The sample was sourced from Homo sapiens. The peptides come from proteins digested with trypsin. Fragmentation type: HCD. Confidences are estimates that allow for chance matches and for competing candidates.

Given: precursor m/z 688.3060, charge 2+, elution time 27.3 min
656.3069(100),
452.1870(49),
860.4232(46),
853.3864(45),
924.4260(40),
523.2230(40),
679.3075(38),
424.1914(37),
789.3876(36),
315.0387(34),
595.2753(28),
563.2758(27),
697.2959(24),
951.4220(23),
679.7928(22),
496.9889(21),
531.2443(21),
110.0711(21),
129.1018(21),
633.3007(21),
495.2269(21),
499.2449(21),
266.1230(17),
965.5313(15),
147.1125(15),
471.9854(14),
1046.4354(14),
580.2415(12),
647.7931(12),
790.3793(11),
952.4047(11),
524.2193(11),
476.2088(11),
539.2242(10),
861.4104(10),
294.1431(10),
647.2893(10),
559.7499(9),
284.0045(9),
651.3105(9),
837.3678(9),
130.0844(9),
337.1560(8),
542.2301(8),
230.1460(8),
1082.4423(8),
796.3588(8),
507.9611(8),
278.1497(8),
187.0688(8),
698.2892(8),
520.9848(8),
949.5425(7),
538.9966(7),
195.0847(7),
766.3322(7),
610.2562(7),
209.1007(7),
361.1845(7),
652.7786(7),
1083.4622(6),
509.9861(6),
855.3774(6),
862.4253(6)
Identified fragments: 110.0711 [H immonium] | 129.1018 [y1-H2O] | 130.0844 [y1-NH3] | 147.1125 [y1] | 187.0688 [b2] | 230.1460 [y2-CH4SO] | 266.1230 [int AGH] | 294.1431 [y2] | 337.1560 [int AGHA] | 361.1845 [y3-CH4SO] | 424.1914 [a5] | 452.1870 [b5] | 476.2088 [b11²⁺] | 495.2269 [a6] | 499.2449 [y10-CH4SO²⁺] | 523.2230 [b6] | 531.2443 [y10²⁺] | 539.2242 [y4] | 559.7499 [y11²⁺] | 563.2758 [y12-CH4SO²⁺] | 580.2415 [b7] | 595.2753 [y12²⁺] | 610.2562 [y5] | 633.3007 [y6-CH4SO] | 651.3105 [a8] | 652.7786 [y13²⁺] | 656.3069 [p-CH4SO²⁺] | 679.3075 [b8] | 679.7928 [p-NH3²⁺] | 697.2959 [y6] | 766.3322 [b9] | 789.3876 [y8-CH4SO] | 796.3588 [y7] | 837.3678 [b10] | 853.3864 [y8] | 860.4232 [y9-CH4SO] | 924.4260 [y9] | 951.4220 [b11] | 1082.4423 [b12]
Suggested sequence: ADAGHAGVSANMM(ox)K
ID confidence: 0.55
Alternative assignments: ADAGHAGVSANM(ox)MK (0.40)
From protein: Spindlin-1 (SPIN1, Q9Y657) | Organism: Homo sapiens